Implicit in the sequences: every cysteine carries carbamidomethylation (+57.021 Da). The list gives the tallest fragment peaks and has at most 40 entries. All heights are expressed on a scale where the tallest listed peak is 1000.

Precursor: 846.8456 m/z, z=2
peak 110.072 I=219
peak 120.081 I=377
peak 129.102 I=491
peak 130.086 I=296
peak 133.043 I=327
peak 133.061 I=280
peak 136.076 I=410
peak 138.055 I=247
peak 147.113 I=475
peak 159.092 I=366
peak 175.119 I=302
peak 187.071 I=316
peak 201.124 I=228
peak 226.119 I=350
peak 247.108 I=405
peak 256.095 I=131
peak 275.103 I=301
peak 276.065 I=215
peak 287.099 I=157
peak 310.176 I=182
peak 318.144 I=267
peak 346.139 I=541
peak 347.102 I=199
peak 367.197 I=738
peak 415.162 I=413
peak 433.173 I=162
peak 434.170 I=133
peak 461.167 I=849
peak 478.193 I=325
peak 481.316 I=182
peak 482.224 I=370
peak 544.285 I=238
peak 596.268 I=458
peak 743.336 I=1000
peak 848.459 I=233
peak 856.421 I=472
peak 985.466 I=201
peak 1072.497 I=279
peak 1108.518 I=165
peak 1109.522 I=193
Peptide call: [Gln->pyro-Glu]-QYADCSEIFNDGYK
ID confidence: 99%
Elemental formula: C74H101N17O27S
Calculated mass: 1691.6774 Da
Precursor mass error: -0.4 ppm
Matched intensity: 71%
Measured neutral mass: 1691.677 Da
Labelled peaks:
120.081 F immonium
129.102 y1-H2O
130.086 y1-NH3
133.043 C(cam) immonium
136.076 Y immonium
147.113 y1
187.071 AD internal
247.108 a2
275.103 b2
276.065 DC internal
287.099 NDG internal
310.176 y2
318.144 a3
346.139 b3
347.102 ADC internal
367.197 y3
433.173 a4
434.170 FNDG internal
461.167 b4
482.224 y4
596.268 y5
743.336 y6
856.421 y7
985.466 y8
1072.497 y9

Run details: Origin (species): Homo sapiens. The peptides come from proteins digested with trypsin. The method of fragmentation was HCD.